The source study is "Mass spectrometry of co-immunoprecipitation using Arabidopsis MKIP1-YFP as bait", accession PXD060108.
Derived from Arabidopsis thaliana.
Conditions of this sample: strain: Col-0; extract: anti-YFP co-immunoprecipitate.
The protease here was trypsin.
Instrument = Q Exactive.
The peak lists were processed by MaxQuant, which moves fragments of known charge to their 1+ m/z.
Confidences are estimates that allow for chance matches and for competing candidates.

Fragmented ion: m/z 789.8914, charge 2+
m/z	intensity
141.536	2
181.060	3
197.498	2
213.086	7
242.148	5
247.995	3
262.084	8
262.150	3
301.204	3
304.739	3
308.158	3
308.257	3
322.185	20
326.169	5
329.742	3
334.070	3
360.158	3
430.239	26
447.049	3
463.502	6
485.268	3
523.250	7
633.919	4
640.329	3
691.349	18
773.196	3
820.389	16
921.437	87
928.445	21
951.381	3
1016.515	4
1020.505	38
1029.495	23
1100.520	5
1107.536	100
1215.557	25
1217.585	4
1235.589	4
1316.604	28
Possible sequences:
1. ETLQSVTENFPASR (very high, 99%)
PTMs: none; Elemental formula: C67H107N19O25; Calculated monoisotopic mass: 1577.7686 Da; Error: -0.2 ppm; Bonds covered: 8 of 13; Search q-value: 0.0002; Neutral mass: 1577.768 Da; Residues whose order the peaks leave open: E1-L3, N9-F10, P11-A12, S13-R14
Fragment assignments:
141.536	2	?
181.060	3	?
197.498	2	?
213.086	7	b2-H2O
242.148	5	internal LQ
247.995	3	?
262.084	8	?
262.150	3	y2
301.204	3	?
304.739	3	?
308.158	3	?
308.257	3	?
322.185	20	?
326.169	5	b3-H2O
329.742	3	?
334.070	3	?
360.158	3	?
430.239	26	y4
447.049	3	?
463.502	6	?
485.268	3	?
523.250	7	?
633.919	4	?
640.329	3	b6-H2O
691.349	18	y6
773.196	3	?
820.389	16	y7
921.437	87	y8
928.445	21	?
951.381	3	?
1016.515	4	?
1020.505	38	y9
1029.495	23	?
1100.520	5	?
1107.536	100	y10
1215.557	25	?
1217.585	4	y11-H2O
1235.589	4	y11
1316.604	28	?